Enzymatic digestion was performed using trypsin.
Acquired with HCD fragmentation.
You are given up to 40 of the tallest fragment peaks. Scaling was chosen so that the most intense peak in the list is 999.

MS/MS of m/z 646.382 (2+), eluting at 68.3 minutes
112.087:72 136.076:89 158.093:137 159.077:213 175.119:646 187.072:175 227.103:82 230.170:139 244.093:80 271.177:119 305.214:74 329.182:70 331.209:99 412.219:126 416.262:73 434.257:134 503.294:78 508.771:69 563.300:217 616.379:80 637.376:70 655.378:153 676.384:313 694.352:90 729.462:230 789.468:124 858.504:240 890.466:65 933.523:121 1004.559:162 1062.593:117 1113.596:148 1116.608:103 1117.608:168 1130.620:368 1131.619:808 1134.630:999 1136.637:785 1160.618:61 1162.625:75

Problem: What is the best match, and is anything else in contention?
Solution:
#1 [TMTpro]-EEILSGALR, firm

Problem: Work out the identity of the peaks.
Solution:
immonium R-NH3	112.087
y1-NH3	158.093
y1	175.119
y2-NH3	271.177
intact tag	305.214
internal LSGA	329.182
y4	416.262
b1	434.257
y5	503.294
b2	563.300
y6	616.379
prec-H2O²⁺	637.376
b3	676.384
y7	729.462
b4	789.468
y8	858.504
b6	933.523
b7	1004.559

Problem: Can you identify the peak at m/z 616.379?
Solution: The annotation at m/z 616.379 is y6, which stands for the last 6 residues (LSGALR), charge 1+.